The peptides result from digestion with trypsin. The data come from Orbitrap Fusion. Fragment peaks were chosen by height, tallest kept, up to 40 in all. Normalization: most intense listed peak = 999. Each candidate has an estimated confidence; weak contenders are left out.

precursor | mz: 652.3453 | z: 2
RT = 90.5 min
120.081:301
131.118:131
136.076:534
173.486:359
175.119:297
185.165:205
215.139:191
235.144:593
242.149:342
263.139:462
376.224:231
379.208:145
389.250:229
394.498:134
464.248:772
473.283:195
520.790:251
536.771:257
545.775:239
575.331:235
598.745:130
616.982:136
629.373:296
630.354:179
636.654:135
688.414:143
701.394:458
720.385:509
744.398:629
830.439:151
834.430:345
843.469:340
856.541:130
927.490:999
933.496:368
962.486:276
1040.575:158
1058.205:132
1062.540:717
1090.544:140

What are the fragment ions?
y1 +R (175.119), y3 +GF (379.208), y6 +PML (720.385), y7 +N (834.430), y8 +V (933.496), y9 +E (1062.540), b2 +LQ (242.149), imm(F) (120.081)

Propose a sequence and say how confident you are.
LQEVNPMLGFR
P(correct): 99%
Probable co-eluting peptide: YVLPEAGGDLLR (2+, m/z 651.86): b2 (263.139), b3 (376.224), y6 (630.354), y7 (701.394), y8 (830.439), y9 (927.490), y10 (1040.575)